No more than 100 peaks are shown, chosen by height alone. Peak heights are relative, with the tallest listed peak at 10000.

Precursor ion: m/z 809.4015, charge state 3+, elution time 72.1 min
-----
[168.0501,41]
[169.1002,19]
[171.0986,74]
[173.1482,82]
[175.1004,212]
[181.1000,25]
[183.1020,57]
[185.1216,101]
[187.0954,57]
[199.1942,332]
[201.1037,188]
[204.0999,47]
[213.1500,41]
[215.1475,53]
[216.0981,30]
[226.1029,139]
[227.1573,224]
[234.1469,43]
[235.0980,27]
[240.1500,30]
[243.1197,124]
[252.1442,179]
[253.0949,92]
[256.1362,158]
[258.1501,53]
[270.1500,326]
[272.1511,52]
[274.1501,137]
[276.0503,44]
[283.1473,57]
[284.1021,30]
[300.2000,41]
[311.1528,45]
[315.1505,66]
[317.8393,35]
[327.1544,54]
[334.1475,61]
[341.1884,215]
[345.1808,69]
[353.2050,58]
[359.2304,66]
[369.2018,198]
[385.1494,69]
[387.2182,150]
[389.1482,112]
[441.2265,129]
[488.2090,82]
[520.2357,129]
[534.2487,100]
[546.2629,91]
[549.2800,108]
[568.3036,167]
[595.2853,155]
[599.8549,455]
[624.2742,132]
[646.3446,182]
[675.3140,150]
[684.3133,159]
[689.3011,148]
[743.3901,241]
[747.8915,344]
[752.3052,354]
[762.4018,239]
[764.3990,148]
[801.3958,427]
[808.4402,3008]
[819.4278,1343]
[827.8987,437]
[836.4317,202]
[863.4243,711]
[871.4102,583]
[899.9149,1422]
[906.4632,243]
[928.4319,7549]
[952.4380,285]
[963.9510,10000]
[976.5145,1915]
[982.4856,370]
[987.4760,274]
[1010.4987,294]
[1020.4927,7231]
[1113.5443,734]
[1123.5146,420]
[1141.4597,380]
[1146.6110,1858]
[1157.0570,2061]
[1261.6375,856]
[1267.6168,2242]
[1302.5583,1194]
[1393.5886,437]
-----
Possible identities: {"ISSVLAGGSC(+57.02)RAPSTYGGGLSVSSR": "99%"}
Theoretical neutral mass: 2425.2020 Da | Precursor error: -7.9 ppm | Intensity explained: 64% | Cleavages seen: 13 of 24 | Taxon: Homo sapiens | Measured neutral mass: 2425.183 Da
Peak assignments: b4 (387.2182) | y15++ (747.8915) | y8 (762.4018) | y9 (819.4278) | y16++ (827.8987) | y17++ (871.4102) | y18++ (899.9149) | y19++ (928.4319) | y20++ (963.9510) | y10 (982.4856) | y21++ (1020.4927) | y23++ (1113.5443) | y24++ (1157.0570) | y13 (1267.6168)

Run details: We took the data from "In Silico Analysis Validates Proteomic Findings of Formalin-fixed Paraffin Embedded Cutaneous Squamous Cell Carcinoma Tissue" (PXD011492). The origin of the sample is Homo sapiens. Sample conditions: material: skin tissue, formalin-fixed paraffin-embedded, laser-capture microdissected; clinical group: cutaneous squamous cell carcinoma tumor. Peptides were produced with trypsin as the protease. MS used: LTQ Orbitrap.